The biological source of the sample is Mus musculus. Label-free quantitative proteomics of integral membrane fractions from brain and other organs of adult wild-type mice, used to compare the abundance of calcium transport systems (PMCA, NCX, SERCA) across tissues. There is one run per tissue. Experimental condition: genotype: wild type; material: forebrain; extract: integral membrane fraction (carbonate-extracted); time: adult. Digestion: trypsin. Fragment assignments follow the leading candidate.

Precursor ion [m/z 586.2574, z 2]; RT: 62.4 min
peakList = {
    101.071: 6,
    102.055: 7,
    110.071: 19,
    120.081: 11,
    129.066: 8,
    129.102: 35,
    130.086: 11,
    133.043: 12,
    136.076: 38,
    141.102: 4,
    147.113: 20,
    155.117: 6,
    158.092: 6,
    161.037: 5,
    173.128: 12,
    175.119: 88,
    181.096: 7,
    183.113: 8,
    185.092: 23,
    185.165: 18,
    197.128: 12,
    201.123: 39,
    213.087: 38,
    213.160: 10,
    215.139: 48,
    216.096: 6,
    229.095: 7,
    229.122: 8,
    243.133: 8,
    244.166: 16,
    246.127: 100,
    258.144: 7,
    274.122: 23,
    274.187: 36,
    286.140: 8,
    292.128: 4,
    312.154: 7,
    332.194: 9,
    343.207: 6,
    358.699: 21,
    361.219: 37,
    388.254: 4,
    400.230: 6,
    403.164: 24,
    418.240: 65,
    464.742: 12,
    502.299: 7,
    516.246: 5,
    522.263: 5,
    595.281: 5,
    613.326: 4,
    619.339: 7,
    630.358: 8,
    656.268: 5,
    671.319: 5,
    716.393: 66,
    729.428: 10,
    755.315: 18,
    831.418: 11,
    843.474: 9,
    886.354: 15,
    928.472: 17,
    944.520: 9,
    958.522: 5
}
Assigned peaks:
| m/z | ion |
|---|---|
| 175.119 | y1 |
| 274.187 | y2 |
| 361.219 | y3 |
| 418.240 | y4 |
| 656.268 | y6 |
| 274.122 | b2 |
| 403.164 | b3 |
| 516.246 | b4 |
| 158.092 | y1-NH3 |
| 343.207 | y3-H2O |
| 400.230 | y4-H2O |
| 133.043 | a1 |
| 246.127 | a2 |
| 102.055 | imm(E) |
Candidate peptides:
1. C(+57.02)IELSC(+47.98)GSVR [90%]
Calculated monoisotopic mass: 1170.5009 Da
Backbone bonds with an ion: 7 of 9
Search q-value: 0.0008
Protein match: Sodium/potassium-transporting ATPase subunit alpha-2 (Atp1a2, Q6PIE5)
Location: 457-466
Measured neutral mass: 1170.500 Da
Order not shown by the fragments: C1-I2, S5-C6